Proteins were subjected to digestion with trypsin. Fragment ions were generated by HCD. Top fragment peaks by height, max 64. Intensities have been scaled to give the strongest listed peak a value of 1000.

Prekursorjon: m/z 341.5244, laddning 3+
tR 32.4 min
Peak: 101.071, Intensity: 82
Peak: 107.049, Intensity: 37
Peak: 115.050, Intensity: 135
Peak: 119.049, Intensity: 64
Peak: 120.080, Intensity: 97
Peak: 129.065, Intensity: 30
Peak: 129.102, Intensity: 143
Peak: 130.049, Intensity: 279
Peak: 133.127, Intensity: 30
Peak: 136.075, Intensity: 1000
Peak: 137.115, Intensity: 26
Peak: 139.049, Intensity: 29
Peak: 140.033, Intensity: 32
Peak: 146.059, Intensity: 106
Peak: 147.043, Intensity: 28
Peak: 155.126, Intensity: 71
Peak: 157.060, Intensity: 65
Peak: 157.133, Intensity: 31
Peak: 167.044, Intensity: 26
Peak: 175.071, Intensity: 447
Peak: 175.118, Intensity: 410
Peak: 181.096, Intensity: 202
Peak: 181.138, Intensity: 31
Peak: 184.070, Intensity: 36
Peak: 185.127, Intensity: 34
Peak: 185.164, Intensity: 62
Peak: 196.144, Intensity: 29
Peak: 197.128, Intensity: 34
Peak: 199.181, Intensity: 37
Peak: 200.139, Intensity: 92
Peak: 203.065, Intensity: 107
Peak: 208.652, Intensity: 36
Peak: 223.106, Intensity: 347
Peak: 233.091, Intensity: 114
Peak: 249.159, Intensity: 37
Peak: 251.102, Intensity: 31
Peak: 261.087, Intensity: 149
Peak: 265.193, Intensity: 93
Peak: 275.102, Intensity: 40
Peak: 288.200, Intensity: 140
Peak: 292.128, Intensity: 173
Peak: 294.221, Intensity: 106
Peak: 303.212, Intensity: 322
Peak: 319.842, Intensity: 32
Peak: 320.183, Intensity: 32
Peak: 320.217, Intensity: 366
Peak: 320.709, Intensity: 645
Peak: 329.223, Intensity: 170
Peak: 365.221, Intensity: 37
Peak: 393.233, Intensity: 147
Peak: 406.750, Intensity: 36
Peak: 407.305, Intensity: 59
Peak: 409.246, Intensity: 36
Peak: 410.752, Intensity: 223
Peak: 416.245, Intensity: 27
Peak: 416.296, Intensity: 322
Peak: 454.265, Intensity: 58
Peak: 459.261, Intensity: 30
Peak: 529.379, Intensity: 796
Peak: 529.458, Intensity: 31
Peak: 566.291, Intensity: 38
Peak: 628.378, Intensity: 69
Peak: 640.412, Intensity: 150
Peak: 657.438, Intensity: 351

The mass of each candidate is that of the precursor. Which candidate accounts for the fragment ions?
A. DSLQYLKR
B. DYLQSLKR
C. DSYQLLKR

Option: C; peptide: DSYQLLKR.

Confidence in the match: 99%
Peak annotations:
136.08 imm(Y)
529.38 y4
320.71 y5-17(2+)
175.07 a2
175.12 y1
657.44 y5
223.11 int(SY-28)
303.21 y2
416.30 y3
410.75 y6(2+)
292.13 int(YQ)
329.22 y5(2+)
640.41 y5-17
233.09 int(SY-18)
203.07 b2
265.19 y4(2+)
200.14 y3-17(2+)
101.07 imm(Q)
454.27 y7(2+)
208.65 y3(2+)
251.10 int(SY)